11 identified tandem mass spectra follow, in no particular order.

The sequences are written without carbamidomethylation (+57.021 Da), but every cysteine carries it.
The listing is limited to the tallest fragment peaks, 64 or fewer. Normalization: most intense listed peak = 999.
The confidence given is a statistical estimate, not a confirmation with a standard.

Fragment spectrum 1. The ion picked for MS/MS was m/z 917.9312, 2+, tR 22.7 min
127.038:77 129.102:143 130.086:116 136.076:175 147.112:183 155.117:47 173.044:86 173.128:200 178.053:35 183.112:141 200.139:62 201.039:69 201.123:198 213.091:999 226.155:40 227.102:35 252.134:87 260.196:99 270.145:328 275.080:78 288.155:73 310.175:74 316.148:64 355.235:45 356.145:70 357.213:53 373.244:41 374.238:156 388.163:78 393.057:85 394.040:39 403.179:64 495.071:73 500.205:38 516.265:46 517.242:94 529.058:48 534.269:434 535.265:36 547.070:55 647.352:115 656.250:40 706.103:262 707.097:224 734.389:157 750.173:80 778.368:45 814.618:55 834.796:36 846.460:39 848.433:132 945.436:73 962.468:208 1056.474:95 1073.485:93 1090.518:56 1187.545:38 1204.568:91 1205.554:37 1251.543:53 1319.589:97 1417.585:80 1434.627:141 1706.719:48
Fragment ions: 534.269: y4; 270.145: b3-H2O; 962.468: y8; 173.128: a2; 201.123: b2; 147.112: y1; 734.389: y6; 374.238: y3; 129.102: y1-H2O; 183.112: b2-H2O; 1434.627: y12; 848.433: y7; 130.086: y1-NH3; 647.352: y5; 260.196: y2; 1319.589: y11; 517.242: y4-NH3; 1204.568: y10; 1417.585: y12-NH3; 275.080: int(CN); 388.163: int(ICN); 945.436: y8-NH3; 288.155: b3; 316.148: int(SLD); 403.179: int(SSLD); 1090.518: y9; 357.213: y3-NH3; 516.265: b5; 1187.545: y10-NH3
Possible sequences:
* LSSLDDNQNNSICNIK - firm
Matched intensity: 52% | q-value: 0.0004

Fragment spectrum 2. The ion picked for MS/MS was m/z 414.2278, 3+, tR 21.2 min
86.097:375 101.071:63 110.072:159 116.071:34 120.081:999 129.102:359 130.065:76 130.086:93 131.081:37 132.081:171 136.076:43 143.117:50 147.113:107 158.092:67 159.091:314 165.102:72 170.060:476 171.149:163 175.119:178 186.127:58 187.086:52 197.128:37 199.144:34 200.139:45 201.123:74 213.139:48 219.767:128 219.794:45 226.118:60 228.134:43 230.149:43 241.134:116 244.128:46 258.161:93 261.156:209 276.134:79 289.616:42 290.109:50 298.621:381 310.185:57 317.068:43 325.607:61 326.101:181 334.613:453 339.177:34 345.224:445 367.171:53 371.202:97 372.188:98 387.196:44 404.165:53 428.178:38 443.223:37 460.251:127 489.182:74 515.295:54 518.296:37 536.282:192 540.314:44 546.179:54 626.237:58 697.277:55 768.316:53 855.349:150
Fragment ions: 120.081: immonium F; 86.097: immonium L/I; 129.102: y1-H2O; 261.156: y2; 536.282: y4; 147.113: y1; 372.188: y3-NH3; 371.202: y3-H2O; 130.086: y1-NH3; 101.071: immonium Q; 244.128: y2-NH3; 540.314: b5-H2O; 230.149: b2; 131.081: y2^2+
Possible sequences:
* TKLNTFFQNK - good
Matched intensity: 34% | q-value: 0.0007

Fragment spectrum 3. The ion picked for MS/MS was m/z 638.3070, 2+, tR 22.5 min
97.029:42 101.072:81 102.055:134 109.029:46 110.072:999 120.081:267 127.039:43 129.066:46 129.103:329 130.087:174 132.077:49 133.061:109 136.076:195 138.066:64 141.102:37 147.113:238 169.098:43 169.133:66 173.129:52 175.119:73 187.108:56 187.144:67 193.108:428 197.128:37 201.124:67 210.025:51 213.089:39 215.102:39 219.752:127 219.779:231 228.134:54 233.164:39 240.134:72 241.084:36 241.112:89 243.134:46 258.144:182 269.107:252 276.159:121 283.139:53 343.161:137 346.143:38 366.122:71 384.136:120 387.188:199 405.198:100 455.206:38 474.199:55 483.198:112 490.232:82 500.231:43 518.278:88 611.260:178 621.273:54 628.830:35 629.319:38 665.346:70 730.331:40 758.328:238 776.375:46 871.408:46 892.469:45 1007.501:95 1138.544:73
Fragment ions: 110.072: immonium H; 129.103: y1-H2O; 120.081: immonium F; 269.107: b2; 147.113: y1; 758.328: b6; 387.188: y3-H2O; 258.144: y2-H2O; 611.260: b5; 130.087: y1-NH3; 343.161: int(DVQ); 102.055: immonium E; 276.159: y2; 384.136: b3; 483.198: b4; 405.198: y3; 1007.501: y8; 241.112: a2; 518.278: y4; 490.232: int(DVQF); 101.072: immonium Q; 1138.544: y9; 366.122: b3-H2O; 665.346: y5; 187.108: int(DV-CO); 474.199: int(MDVQ); 228.134: int(VQ); 243.134: int(IE); 871.408: b7; 776.375: y6-NH3; 892.469: y7; 730.331: a6; 215.102: int(DV); 346.143: int(MDV); 455.206: a4
Possible sequences:
* HMDVQFIEEK - firm
Matched intensity: 68% | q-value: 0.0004

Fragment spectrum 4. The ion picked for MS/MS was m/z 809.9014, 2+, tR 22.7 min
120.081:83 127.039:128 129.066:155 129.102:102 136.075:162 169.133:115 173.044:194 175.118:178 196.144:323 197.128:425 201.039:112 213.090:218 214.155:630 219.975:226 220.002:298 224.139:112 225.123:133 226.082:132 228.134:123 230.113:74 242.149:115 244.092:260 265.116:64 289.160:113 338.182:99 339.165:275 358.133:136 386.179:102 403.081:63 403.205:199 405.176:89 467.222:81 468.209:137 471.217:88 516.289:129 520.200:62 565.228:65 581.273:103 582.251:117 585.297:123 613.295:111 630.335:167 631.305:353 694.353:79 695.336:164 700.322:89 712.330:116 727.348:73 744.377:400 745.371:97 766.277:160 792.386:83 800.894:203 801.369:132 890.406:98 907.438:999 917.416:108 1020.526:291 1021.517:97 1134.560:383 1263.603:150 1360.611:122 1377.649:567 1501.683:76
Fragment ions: 907.438: y7; 214.155: a2; 1377.649: y11; 744.377: y6; 1134.560: y9; 1020.526: y8; 339.165: b3-NH3; 244.092: int(NE); 800.894: prec-H2O^2+; 403.205: y3; 175.118: y1; 630.335: y5; 695.336: b6-NH3; 136.075: immonium Y; 1263.603: y10; 468.209: b4-NH3; 358.133: int(NEN); 225.123: b2-NH3; 226.082: int(NE-H2O); 516.289: y4; 228.134: int(IN); 1360.611: y11-NH3; 582.251: b5-NH3; 242.149: b2; 289.160: y2; 224.139: b2-H2O; 613.295: y5-NH3; 581.273: b5-H2O; 386.179: y3-NH3; 338.182: b3-H2O; 890.406: y7-NH3; 471.217: int(INEN); 467.222: b4-H2O; 694.353: b6-H2O; 727.348: y6-NH3
Possible sequences:
* QINENIYNNINNR - firm
Matched intensity: 63% | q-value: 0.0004

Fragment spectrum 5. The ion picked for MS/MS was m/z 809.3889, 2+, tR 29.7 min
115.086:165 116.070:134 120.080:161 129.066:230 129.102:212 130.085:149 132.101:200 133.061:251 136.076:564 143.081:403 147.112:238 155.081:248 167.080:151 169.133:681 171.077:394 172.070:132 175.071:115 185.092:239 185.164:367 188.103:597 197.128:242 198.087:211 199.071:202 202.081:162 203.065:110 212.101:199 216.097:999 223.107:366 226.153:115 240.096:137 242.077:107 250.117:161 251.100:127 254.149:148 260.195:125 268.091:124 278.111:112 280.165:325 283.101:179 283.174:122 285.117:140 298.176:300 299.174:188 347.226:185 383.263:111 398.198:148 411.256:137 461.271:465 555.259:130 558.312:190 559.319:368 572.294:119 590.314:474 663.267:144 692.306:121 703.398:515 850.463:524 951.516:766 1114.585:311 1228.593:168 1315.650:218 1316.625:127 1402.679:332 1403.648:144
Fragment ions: 216.097: b2; 951.516: y8; 188.103: a2; 136.076: immonium Y; 850.463: y7; 703.398: y6; 590.314: y5; 461.271: y4; 1402.679: y12; 1114.585: y9; 147.112: y1; 1315.650: y11; 129.102: y1-H2O; 198.087: b2-H2O; 199.071: b2-NH3; 347.226: y3; 202.081: int(SN); 120.080: immonium F; 250.117: int(NY-CO); 130.085: y1-NH3; 285.117: b3-H2O; 260.195: y2; 572.294: y5-H2O; 175.071: int(SS); 278.111: int(NY)
Possible sequences:
* NTSSNYTFLENSLK - firm
Matched intensity: 50% | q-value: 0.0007

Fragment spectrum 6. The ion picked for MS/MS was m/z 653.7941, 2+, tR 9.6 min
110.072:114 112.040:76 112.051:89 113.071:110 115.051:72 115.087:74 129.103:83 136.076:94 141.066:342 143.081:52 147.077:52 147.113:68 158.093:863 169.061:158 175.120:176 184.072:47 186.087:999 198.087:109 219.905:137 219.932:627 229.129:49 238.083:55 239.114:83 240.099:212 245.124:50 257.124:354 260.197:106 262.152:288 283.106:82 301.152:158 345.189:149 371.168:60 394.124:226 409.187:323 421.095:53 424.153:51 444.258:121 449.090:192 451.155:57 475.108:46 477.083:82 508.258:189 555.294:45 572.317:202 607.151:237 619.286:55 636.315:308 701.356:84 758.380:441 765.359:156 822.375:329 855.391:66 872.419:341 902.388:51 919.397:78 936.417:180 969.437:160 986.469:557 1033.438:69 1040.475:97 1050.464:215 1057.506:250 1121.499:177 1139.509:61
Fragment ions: 186.087: b2; 158.093: a2; 986.469: y9-CH4SO; 758.380: y7-CH4SO; 257.124: b3; 872.419: y8-CH4SO; 822.375: y7; 409.187: y3; 636.315: y5; 262.152: y2; 1057.506: y10-CH4SO; 1050.464: y9; 240.099: b3-NH3; 572.317: y5-CH4SO; 508.258: y4; 936.417: y8; 1121.499: y10; 175.120: y1; 169.061: b2-NH3; 765.359: y6; 345.189: y3-CH4SO; 444.258: y4-CH4SO; 701.356: y6-CH4SO; 239.114: b3-H2O; 919.397: y8-NH3; 115.087: int(AA-CO); 1033.438: y9-NH3; 371.168: b4; 619.286: y5-NH3; 143.081: int(AA); 245.124: y2-NH3; 229.129: a3
Possible sequences:
* NAANNGEQVM[Oxidation]SR - firm
Matched intensity: 67% | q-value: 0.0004

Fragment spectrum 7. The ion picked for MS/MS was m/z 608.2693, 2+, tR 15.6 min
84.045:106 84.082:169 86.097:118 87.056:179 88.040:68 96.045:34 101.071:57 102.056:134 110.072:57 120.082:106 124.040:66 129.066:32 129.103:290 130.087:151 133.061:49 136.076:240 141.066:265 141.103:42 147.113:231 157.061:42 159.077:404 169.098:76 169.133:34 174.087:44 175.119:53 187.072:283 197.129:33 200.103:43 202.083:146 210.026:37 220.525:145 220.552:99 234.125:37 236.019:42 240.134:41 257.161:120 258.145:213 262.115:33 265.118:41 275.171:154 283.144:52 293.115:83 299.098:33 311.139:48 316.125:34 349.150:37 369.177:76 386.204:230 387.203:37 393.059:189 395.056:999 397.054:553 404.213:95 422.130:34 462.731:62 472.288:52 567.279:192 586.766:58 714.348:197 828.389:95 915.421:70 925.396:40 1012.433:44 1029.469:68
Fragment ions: 159.077: a2; 129.103: y1-H2O; 187.072: b2; 136.076: immonium Y; 147.113: y1; 386.204: y3-H2O; 258.145: y2-NH3; 714.348: y5; 567.279: y4; 87.056: immonium N; 84.082: immonium K-NH3; 275.171: y2; 130.087: y1-NH3; 102.056: immonium E; 257.161: y2-H2O; 84.045: immonium E-H2O; 120.082: immonium F; 404.213: y3; 828.389: y6; 915.421: y7; 1029.469: y8; 101.071: immonium Q; 1012.433: y8-NH3; 349.150: int(SNF); 316.125: int(NSN)
Possible sequences:
* GENSNFYEQK - firm
Matched intensity: 49% | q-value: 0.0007

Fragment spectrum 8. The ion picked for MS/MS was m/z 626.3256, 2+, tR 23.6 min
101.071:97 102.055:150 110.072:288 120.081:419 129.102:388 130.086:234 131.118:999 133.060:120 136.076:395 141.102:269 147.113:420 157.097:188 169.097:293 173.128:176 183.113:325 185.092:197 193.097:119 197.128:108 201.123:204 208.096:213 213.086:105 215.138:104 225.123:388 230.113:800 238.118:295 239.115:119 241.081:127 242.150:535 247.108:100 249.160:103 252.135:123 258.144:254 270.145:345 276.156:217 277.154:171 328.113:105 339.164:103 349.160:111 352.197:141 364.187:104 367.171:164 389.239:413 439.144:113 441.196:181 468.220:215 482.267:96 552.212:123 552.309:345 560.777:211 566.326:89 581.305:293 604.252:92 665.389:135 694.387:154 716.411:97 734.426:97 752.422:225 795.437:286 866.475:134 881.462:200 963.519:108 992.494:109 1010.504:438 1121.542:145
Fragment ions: 242.150: b2; 1010.504: y8; 147.113: y1; 389.239: y3; 136.076: immonium Y; 129.102: y1-H2O; 225.123: b2-NH3; 552.309: y4; 258.144: y2-H2O; 130.086: y1-NH3; 752.422: y6; 276.156: y2; 560.777: y9-H2O^2+; 881.462: y7; 102.055: immonium E; 1121.542: y9-NH3; 665.389: y5; 992.494: y8-H2O; 364.187: int(SLY); 101.071: immonium Q
Possible sequences:
* LQEESLYLEK - firm
Matched intensity: 37% | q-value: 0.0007

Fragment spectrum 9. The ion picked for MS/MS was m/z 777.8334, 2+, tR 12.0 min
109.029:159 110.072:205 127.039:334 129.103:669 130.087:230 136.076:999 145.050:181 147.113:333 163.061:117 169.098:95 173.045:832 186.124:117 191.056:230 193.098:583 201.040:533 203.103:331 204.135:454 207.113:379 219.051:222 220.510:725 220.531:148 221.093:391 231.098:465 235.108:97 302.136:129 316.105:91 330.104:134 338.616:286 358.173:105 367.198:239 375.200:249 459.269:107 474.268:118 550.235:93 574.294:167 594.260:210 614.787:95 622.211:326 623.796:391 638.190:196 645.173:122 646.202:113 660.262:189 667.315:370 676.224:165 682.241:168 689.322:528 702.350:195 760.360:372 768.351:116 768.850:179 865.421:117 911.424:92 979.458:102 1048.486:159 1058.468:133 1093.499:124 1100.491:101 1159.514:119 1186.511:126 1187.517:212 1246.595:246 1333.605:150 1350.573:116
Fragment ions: 136.076: immonium Y; 129.103: y1-H2O; 231.098: b2; 147.113: y1; 203.103: a2; 375.200: y3; 130.087: y1-NH3; 702.350: y6; 302.136: b3; 1093.499: y9; 474.268: y4; 865.421: y7; 358.173: y3-NH3; 979.458: y8
Possible sequences:
* TEACNNYNNVNNK - firm
Matched intensity: 26% | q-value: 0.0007

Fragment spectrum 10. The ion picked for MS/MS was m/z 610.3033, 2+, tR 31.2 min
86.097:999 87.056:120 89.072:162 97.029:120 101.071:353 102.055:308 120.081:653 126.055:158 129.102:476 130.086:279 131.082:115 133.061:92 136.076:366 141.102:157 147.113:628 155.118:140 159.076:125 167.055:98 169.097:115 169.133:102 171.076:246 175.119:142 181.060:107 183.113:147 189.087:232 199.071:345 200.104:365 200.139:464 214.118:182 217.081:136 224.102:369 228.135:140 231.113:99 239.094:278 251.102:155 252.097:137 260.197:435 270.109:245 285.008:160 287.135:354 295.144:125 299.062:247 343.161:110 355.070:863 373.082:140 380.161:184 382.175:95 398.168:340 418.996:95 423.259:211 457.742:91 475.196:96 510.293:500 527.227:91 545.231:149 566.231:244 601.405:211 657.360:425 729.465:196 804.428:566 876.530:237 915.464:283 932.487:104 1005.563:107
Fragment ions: 86.097: immonium L/I; 120.081: immonium F; 147.113: y1; 804.428: y6; 510.293: y4; 129.102: y1-H2O; 260.197: y2; 657.360: y5; 136.076: immonium Y; 200.104: int(AQ); 287.135: int(SAQ); 101.071: immonium Q; 199.071: b2-H2O; 398.168: b4-H2O; 102.055: a1; 915.464: y7-NH3; 130.086: y1-NH3; 270.109: b3-H2O; 189.087: a2; 423.259: y3; 251.102: int(SY); 545.231: b5-H2O; 217.081: b2; 159.076: int(SA); 295.144: int(FF); 131.082: int(SA-CO); 932.487: y7; 382.175: int(FFS); 457.742: y7-H2O^2+
Possible sequences:
* ESAQFFSYLK - firm
Matched intensity: 59% | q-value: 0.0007

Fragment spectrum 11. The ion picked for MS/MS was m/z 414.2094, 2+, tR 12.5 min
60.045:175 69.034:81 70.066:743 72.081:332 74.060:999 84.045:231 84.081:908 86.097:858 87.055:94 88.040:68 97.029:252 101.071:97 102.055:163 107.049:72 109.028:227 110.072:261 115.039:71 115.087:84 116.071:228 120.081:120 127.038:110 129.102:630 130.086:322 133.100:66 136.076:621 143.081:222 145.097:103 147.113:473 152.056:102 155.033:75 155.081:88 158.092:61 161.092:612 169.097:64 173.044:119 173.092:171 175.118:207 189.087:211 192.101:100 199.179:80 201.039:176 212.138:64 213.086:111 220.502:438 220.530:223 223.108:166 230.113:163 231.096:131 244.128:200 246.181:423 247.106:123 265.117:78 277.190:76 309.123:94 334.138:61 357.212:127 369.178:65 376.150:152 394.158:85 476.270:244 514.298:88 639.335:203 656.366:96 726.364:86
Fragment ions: 74.060: a1; 84.081: immonium K-NH3; 129.102: y1-H2O; 136.076: immonium Y; 161.092: a2; 147.113: y1; 246.181: y2; 72.081: immonium V; 130.086: y1-NH3; 476.270: y4; 84.045: immonium E-H2O; 189.087: b2; 639.335: y5; 60.045: immonium S; 102.055: immonium E; 376.150: int(YTE-H2O); 357.212: y3-H2O; 726.364: y6; 394.158: int(YTE); 334.138: b3-H2O
Possible sequences:
* TSYTEVK - firm
Matched intensity: 50% | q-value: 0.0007

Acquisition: Organism: Plasmodium falciparum 3D7. Interaction partners of the Plasmodium falciparum RING-box protein Rbx1 were identified by Myc-Trap immunoprecipitation from parasites episomally expressing myc-tagged PfRbx1. Wild type D10 parasites processed the same way served as the control, with three experiments each. Sample conditions: treatment: Myc-Trap immunoprecipitation; extract: anti-Myc immunoprecipitate eluate. Protease for the digest: trypsin. Spectra were acquired by HCD fragmentation; the instrument was Q Exactive HF.